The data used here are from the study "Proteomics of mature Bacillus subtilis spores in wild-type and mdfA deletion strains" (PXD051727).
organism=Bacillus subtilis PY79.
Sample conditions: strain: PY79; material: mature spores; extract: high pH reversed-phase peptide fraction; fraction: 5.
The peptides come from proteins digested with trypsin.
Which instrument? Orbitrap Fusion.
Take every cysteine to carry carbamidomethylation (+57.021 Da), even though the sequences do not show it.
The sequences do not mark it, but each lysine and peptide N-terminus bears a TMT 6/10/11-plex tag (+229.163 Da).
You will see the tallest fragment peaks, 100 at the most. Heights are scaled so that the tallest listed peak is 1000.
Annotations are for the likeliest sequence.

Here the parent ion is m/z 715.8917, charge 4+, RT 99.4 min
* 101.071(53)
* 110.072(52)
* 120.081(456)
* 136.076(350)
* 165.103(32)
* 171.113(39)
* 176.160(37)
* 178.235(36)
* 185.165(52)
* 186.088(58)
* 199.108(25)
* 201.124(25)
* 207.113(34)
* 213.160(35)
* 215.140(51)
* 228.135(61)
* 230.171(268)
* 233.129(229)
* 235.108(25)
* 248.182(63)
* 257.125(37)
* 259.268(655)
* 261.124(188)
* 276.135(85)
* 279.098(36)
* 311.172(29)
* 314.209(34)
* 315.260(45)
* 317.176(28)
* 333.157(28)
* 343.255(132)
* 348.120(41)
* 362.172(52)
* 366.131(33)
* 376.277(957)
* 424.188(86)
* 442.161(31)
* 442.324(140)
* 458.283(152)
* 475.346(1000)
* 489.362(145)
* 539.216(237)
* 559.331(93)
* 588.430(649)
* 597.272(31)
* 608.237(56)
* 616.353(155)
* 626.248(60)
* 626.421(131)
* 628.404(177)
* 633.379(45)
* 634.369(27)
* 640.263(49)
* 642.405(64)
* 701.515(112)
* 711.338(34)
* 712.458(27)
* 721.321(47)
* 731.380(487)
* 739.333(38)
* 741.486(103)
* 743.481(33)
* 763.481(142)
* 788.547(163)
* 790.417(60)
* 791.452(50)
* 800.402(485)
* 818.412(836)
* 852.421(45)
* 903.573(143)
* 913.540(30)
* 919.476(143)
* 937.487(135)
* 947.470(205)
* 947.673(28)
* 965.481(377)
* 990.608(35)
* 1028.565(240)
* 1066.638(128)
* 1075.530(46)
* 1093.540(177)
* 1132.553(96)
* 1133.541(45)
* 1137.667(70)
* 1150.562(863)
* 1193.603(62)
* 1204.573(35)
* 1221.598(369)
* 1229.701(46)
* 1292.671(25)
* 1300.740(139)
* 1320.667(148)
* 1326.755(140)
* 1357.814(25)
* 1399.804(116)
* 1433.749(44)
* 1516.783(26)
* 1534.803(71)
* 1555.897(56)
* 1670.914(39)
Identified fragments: 376.277 [y1 +K] | 475.346 [y2 +V] | 588.430 [y3 +L] | 701.515 [y4 +L] | 788.547 [y5 +S] | 903.573 [y6 +D] | 1066.638 [y7 +Y] | 1229.701 [y8 +Y] | 1326.755 [y9 +P] | 343.255 [b1 +L] | 458.283 [b2 +D] | 559.331 [b3 +T] | 616.353 [b4 +G] | 731.380 [b5 +N[+0.9840]] | 818.412 [b6 +S] | 965.481 [b7 +F] | 1093.540 [b8 +Q] | 1150.562 [b9 +G] | 1221.598 [b10 +A] | 1320.667 [b11 +V] | 1433.749 [b12 +I] | 1534.803 [b13 +T] | 800.402 [b6-H2O] | 947.470 [b7-H2O] | 1075.530 [b8-H2O] | 1132.553 [b9-H2O] | 1133.541 [b9-NH3] | 1204.573 [b10-NH3] | 1516.783 [b13-H2O] | 315.260 [a1] | 790.417 [a6] | 937.487 [a7] | 1193.603 [a10] | 1292.671 [a11] | 171.113 [int AV] | 185.165 [int VI-CO] | 186.088 [int QG] | 199.108 [int TP] | 201.124 [int SL] | 207.113 [int SF-CO] | 213.160 [int VI] | 215.140 [int IT] | 228.135 [int GAV] | 233.129 [int PY-CO] | 235.108 [int SF] | 257.125 [int QGA] | 261.124 [int PY] | 276.135 [int FQ] | 279.098 [int YD] | 314.209 [int VIT] | 333.157 [int FQG] | 348.120 [int YDS-H2O] | 362.172 [int TPY] | 366.131 [int YDS] | 424.188 [int PYY] | 442.161 [int YYD] | 539.216 [int PYYD] | 626.248 [int PYYDS] | 739.333 [int PYYDSL] | 101.071 [immonium Q] | 120.081 [immonium F] | 136.076 [immonium Y] | 230.171 [intact tag]
Top candidate: LDTGN[+0.9840]SFQGAVITPYYDSLLVK (high)
Chemical formula: C126[13C]8H208N26[15N]2O40
Precursor mass error: +2.3 ppm
Explained intensity: 78%
Bonds covered: 21 of 21
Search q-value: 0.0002
Observed mass: 2859.538 Da
Order not shown by the fragments: none